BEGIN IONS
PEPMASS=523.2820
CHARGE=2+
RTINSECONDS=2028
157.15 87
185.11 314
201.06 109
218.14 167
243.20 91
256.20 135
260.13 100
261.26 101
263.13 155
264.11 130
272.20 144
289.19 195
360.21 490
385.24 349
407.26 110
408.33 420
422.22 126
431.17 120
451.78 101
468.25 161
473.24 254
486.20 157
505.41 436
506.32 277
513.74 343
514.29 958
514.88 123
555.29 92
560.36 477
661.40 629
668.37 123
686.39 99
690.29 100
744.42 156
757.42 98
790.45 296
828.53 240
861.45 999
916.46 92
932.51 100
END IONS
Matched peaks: 157.15 -> a2 or y1-H2O, 185.11 -> b2, 256.20 -> b3, 272.20 -> y2-NH3, 289.19 -> y2, 360.21 -> y3, 385.24 -> b4, 431.17 -> y8(2+), 468.25 -> b5-H2O, 473.24 -> y4, 486.20 -> b5, 514.29 -> precursor-H2O(2+), 555.29 -> b6-H2O, 560.36 -> y5, 661.40 -> y6, 668.37 -> b7-H2O, 686.39 -> b7, 757.42 -> b8, 790.45 -> y7, 861.45 -> y8, 932.51 -> y9
Best match: IAAETSIANR
Match confidence: 99%
Modified residues: none; Calculated monoisotopic mass: 1044.5564 Da; Error: -6.6 ppm; Protein match: Acetyl-CoA carboxylase (AB1Y20_000719, A0AB34K683); Residues: 1695-1704; Precursor neutral mass: 1044.549 Da

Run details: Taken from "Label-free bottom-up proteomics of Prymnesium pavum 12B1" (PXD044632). Taxon: Prymnesium parvum. Conditions of this sample: strain: 12B1; material: lyophilized cell pellet; extract: tryptic peptides (urea/SDS lysate). Protease used: trypsin. Mass spectrometer: Orbitrap Fusion. Fragmentation method: CID. The fragment scans are low resolution (about ±0.5 m/z).